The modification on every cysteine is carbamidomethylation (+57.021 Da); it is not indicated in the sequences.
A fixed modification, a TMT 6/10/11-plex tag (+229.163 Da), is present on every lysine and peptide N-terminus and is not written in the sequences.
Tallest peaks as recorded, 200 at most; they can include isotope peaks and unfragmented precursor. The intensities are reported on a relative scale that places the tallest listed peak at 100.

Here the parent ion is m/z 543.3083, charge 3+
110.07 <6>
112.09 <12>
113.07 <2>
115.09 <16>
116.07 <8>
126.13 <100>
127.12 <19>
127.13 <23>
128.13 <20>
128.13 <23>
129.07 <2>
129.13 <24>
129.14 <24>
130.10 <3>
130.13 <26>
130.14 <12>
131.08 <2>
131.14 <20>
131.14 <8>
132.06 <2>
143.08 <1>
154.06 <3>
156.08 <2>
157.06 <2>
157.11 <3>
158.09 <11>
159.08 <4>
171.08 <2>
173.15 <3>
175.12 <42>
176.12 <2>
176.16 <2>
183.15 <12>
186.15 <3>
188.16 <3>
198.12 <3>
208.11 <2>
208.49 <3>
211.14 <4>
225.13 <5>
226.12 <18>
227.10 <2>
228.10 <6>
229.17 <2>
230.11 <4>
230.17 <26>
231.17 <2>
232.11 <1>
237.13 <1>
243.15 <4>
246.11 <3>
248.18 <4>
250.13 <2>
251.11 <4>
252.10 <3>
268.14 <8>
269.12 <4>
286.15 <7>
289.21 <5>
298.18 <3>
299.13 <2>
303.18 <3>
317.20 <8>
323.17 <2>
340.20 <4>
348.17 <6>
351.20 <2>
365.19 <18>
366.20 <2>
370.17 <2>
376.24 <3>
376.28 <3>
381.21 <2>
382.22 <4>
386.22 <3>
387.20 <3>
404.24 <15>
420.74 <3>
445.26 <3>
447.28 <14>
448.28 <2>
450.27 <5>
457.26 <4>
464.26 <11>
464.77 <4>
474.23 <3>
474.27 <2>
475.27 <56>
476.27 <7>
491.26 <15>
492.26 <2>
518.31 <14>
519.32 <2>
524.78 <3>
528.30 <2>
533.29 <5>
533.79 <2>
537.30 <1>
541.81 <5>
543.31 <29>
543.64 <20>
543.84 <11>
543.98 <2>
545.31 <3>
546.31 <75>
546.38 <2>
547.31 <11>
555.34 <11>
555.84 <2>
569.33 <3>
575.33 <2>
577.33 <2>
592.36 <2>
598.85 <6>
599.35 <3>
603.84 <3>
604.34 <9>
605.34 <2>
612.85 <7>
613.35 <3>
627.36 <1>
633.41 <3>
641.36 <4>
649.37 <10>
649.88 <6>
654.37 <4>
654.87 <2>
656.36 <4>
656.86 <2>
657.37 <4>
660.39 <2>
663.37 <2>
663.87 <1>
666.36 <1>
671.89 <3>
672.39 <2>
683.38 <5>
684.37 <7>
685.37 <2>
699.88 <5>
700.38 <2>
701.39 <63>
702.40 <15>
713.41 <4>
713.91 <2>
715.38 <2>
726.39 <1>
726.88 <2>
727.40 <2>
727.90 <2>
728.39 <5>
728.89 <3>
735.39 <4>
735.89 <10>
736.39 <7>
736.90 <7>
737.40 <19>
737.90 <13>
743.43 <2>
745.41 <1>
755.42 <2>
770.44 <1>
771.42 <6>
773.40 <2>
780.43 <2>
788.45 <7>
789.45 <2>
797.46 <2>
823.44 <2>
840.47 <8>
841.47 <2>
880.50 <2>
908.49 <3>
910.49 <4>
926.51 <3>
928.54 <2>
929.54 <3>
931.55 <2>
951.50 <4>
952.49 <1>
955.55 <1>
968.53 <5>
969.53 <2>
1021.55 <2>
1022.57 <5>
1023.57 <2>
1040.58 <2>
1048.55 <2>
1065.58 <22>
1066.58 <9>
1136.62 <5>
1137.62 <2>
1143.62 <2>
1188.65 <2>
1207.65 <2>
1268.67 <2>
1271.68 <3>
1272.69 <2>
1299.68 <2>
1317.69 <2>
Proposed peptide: SSAAPQRPISTQR
How sure: very strong, 99%
Modifications: only the fixed ones | Elemental formula: C65[13C]4H119N22[15N]O22 | Theoretical neutral mass: 1626.9005 Da | Matched intensity: 73% | Backbone bonds with an ion: 11 of 12 | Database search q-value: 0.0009 | Protein: Microtubule-associated protein RP/EB family member 1 (MAPRE1, Q15691) | Protein positions: 156-168 | Species: Homo sapiens
Fragment annotation: 175.12 y_1, 303.18 y_2, 491.26 y_4, 604.34 y_5, 701.39 y_6, 351.20 y_6^2, 577.33 y_10^2, 656.36 y_12^2, 317.20 b_1, 404.24 b_2, 475.27 b_3, 546.31 b_4, 771.42 b_6, 464.26 b_7^2, 569.33 b_9^2, 612.85 b_10^2, 663.37 b_11^2, 727.40 b_12^2, 157.11 y_1-18, 158.09 y_1-17, 286.15 y_2-17, 387.20 y_3-17, 474.23 y_4-17, 683.38 y_6-18, 684.37 y_6-17, 840.47 y_7-17, 420.74 y_7-17^2, 968.53 y_8-17, 1065.58 y_9-17, 533.29 y_9-17^2, 1136.62 y_10-17, 386.22 b_2-18, 457.26 b_3-18, 528.30 b_4-18, 910.49 b_7-17, 1207.65 b_10-17, 603.84 b_10-18^2, 654.37 b_11-18^2, 289.21 a_1, 376.24 a_2, 447.28 a_3, 518.31 a_4, 743.43 a_6, 537.30 p-18^3, 543.31 p^3, 115.09 int AA-28, 131.08 int SA-28, 143.08 int AA, 159.08 int SA, 183.15 int PI-28, 198.12 int PQ-28, 211.14 int PI, 226.12 int PQ, 230.11 int TQ, 298.18 int PIS, 382.22 int PQR, 592.36 int PQRPI, 112.09 imm R-17, 230.17 whole tag, 126.13 tag reporter, 127.12 tag reporter, 127.13 tag reporter, 128.13 tag reporter, 128.13 tag reporter, 129.13 tag reporter, 129.14 tag reporter, 130.13 tag reporter, 130.14 tag reporter, 131.14 tag reporter, 131.14 tag reporter, 176.12 y_1 13C, 231.17 whole tag 13C, 448.28 a_3 13C, 464.77 b_7^2 13C, 476.27 b_3 13C, 492.26 y_4 13C, 519.32 a_4 13C, 533.79 y_9-17^2 13C, 543.64 p^3 13C, 543.98 p^3 13C2, 547.31 b_4 13C, 605.34 y_5 13C, 613.35 b_10^2 13C, 654.87 b_11-18^2 13C, 656.86 y_12^2 13C, 657.37 y_12^2 13C2, 663.87 b_11^2 13C, 685.37 y_6-17 13C, 702.40 y_6 13C, 727.90 b_12^2 13C, 841.47 y_7-17 13C, 969.53 y_8-17 13C, 1066.58 y_9-17 13C, 1137.62 y_10-17 13C

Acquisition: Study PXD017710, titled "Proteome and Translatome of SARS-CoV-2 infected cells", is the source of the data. Organism: Homo sapiens. The protease used was trypsin. MS2 spectra: HCD, acquired on Q Exactive HF.